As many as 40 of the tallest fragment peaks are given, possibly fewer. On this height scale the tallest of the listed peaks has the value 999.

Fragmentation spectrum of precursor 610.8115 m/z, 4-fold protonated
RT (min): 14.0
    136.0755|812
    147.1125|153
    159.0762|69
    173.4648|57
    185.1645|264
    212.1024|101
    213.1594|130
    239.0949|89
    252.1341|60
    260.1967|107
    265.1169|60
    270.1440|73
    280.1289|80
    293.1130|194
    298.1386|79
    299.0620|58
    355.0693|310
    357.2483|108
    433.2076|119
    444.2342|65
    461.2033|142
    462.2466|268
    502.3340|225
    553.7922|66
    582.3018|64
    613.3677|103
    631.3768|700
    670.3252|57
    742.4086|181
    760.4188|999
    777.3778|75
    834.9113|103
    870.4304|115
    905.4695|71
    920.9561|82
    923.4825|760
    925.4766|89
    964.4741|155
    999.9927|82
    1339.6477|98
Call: VLASAASTASK(gg)GEDLSSQHEPLK, almost certain, 99%
PTMs: a diglycine remnant of ubiquitin on K11
Calculated mass: 2439.2241 Da
Error: -3.0 ppm
Cleavages seen: 11 of 22
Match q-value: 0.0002
From protein: Solute carrier organic anion transporter family member 2B1 (Slco2b1, Q8BXB6)
Protein positions: 306-328
Precursor neutral mass: 2439.217 Da
Assignments:
147.11,y1
260.20,y2
357.25,y3
925.48,y8
1339.65,y12
670.33,y12^2
834.91,y14^2
870.43,y15^2
920.96,y16^2
964.47,y17^2
999.99,y18^2
213.16,b2
185.16,a2

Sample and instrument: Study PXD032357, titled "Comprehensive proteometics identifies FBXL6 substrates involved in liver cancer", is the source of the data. Sample organism: Mus musculus. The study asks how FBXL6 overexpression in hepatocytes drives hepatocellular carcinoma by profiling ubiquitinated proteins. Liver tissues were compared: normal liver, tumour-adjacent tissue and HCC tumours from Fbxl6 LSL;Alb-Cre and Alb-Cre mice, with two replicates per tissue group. The sample: material: liver tissue; health: hepatocellular carcinoma. Protein digestion was performed with trypsin. Spectra from Orbitrap Fusion, fragmentation method HCD.